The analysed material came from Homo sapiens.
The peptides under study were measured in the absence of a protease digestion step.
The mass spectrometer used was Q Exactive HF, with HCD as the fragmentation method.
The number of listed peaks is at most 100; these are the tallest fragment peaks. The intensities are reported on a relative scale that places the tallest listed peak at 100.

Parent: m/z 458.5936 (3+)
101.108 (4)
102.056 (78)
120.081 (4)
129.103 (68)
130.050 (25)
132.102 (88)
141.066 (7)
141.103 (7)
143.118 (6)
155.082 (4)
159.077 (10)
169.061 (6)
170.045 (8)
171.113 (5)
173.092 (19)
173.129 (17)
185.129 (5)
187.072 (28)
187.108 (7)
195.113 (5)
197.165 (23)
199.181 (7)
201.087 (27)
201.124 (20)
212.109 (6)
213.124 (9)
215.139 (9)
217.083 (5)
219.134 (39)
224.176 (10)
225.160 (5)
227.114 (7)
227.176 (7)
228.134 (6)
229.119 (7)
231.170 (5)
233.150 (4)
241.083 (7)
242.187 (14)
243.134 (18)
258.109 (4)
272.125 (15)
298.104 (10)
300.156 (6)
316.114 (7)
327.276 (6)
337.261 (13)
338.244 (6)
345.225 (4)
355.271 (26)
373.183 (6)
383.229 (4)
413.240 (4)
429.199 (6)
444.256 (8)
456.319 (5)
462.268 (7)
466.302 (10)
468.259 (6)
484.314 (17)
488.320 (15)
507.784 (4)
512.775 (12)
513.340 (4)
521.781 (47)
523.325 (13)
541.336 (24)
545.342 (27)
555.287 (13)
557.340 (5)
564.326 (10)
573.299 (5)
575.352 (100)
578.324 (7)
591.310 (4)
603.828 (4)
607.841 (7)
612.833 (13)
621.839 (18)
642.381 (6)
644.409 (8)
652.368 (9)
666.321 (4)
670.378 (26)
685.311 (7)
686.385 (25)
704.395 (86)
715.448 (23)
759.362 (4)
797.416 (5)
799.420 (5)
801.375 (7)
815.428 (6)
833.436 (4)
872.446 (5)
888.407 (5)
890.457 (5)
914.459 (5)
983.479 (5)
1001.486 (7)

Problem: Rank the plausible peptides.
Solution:
1) KLLEGEESRISL: firm

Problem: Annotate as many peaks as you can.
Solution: a1 101.108, Imm-E 102.056, y1 132.102, internal-EG-28 159.077, internal-EG-18 169.061, internal-EG 187.072, internal-LL-28 199.181, y2-18 201.124, internal-LE-28 215.139, internal-ES 217.083, y2 219.134, b2-18 224.176, b2-17 225.160, internal-LL 227.176, b2 242.187, internal-LE 243.134, internal-EGE-18 298.104, internal-LEG 300.156, internal-EGE 316.114, a3 327.276, b3-18 337.261, b3-17 338.244, b3 355.271, internal-ESR 373.183, internal-LLEG 413.240, internal-LEGE 429.199, internal-SRIS 444.256, a4 456.319, b4-18 466.302, b4 484.314, y4 488.320, b9-18^2 512.775, a5 513.340, b9^2 521.781, b5-18 523.325, b5 541.336, y5-18 557.340, y5 575.352, b10^2 578.324, b11-18^2 612.833, b11^2 621.839, a6 642.381, b6-18 652.368, b6 670.378, y6-18 686.385, y6 704.395, b7 799.420, y7-18 815.428, y7 833.436, y8-18 872.446, y8 890.457, y9-18 1001.486

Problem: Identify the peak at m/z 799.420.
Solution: The peak at m/z 799.420 comes from b7, that is, the first 7 residues (KLLEGEE), charge 1+.